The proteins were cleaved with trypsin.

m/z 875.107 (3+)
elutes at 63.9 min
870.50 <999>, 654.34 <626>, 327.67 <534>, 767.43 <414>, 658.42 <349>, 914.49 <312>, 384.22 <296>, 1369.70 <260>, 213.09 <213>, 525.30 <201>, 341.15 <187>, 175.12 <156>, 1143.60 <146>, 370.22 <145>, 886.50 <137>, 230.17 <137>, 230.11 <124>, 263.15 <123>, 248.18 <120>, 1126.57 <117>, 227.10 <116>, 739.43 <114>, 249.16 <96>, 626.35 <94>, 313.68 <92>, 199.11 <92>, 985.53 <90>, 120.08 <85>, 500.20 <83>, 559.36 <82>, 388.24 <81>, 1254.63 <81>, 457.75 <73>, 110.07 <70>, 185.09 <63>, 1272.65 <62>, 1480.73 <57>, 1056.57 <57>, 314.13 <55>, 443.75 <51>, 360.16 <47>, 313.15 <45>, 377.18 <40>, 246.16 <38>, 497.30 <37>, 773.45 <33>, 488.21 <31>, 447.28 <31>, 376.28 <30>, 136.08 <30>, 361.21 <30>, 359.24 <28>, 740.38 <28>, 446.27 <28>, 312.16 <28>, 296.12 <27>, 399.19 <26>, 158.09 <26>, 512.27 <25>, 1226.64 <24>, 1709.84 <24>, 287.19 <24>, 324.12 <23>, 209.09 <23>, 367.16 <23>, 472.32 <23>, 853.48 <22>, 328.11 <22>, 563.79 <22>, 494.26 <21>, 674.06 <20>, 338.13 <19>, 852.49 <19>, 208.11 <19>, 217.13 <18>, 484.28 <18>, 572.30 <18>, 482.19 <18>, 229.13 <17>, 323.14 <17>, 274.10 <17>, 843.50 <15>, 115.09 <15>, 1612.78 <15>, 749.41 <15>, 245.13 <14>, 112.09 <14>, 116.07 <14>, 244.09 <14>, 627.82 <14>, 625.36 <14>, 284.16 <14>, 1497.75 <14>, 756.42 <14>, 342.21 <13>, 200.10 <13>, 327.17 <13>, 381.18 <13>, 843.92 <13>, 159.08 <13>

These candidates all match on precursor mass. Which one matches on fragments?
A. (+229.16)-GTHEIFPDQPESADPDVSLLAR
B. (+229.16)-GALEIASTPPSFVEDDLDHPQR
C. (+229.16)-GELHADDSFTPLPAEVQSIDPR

A, sequence (+229.16)-GTHEIFPDQPESADPDVSLLAR. The counts of b and y ions that match are 32 for A, 2 for B and 2 for C.

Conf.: 99%
Peak assignments: immonium H = 110.07; immonium R-NH3 = 112.09; immonium F = 120.08; y1-NH3 = 158.09; internal SA = 159.08; y1 = 175.12; internal PD-CO = 185.09; internal PE-CO = 199.11; internal PE-H2O = 209.09; internal PD = 213.09; internal FP-CO = 217.13; internal PE = 227.10; y2-NH3 = 229.13; cleaved tag = 230.17; internal DQ = 244.09; internal FP = 245.13; y2 = 246.16; b3++ = 263.15; internal SAD = 274.10; b1 = 287.19; internal PES-H2O = 296.12; internal PDV = 312.16; internal PES = 314.13; b4++ = 327.67; internal DPD = 328.11; internal PDQ = 341.15; y3-NH3 = 342.21; y3 = 359.24; internal FPD = 360.16; b5++ = 384.22; b2 = 388.24; internal PDVS = 399.19; b6++ = 457.75; y4 = 472.32; internal FPDQ = 488.21; a3 = 497.30; internal PESAD = 500.20; internal PDVSL = 512.27; b3 = 525.30; y5 = 559.36; b8++ = 563.79; y11++ = 572.30; internal PDVSLL = 625.36; a4 = 626.35; b9++ = 627.82; b4 = 654.34; y6 = 658.42; a5 = 739.43; y14-H2O++ = 740.38; b5-H2O = 749.41; y7-NH3 = 756.42; b5 = 767.43; y7 = 773.45; y8-H2O = 852.49; y8-NH3 = 853.48; y8 = 870.50; a6 = 886.50; b6 = 914.49; y9 = 985.53; y10 = 1056.57; b8 = 1126.57; y11 = 1143.60; a9 = 1226.64; b9 = 1254.63; y12 = 1272.65; y13 = 1369.70; b11 = 1480.73; y14 = 1497.75; y15 = 1612.78; y16 = 1709.84